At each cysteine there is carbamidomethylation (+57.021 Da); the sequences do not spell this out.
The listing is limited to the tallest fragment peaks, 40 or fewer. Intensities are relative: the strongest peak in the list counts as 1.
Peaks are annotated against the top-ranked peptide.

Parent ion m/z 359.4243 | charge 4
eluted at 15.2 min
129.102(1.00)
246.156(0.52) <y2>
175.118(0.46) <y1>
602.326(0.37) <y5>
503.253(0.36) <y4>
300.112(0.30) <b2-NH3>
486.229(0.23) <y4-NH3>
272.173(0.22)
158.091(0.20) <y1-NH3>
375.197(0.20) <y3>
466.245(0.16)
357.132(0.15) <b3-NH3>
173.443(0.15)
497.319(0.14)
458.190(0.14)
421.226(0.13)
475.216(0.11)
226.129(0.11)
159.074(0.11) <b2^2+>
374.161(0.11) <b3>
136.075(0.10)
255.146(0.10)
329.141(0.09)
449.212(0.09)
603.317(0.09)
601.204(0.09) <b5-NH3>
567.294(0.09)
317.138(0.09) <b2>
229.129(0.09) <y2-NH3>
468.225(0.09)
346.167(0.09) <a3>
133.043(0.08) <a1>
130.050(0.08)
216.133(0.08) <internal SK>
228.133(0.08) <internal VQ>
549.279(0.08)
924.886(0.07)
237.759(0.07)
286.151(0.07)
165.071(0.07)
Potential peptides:
1. CRGEDSKVQEAR (0.99)
Matched intensity: 53% | Backbone bonds with an ion: 7 of 11 | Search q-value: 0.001 | Taxon: Mus musculus | Observed mass: 1433.668 Da | Stretches of unproven order: C1-R2, E4-K7

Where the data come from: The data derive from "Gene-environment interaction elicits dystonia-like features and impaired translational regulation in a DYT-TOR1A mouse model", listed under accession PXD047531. Material from Mus musculus was analysed. The study tests whether a peripheral nerve crush injury triggers dystonia-like movement in mice carrying the DYT-TOR1A knock-in mutation, compared with wild-type mice. Cortex, striatum and cerebellum from injured and naive animals were profiled by proteomics as part of a multi-omic analysis. Sample details: material: cerebral cortex; treatment: naive (no nerve injury); fraction: 5. Protein digestion was performed with trypsin. The measurements used Orbitrap Fusion as the mass spectrometer and HCD for fragmentation.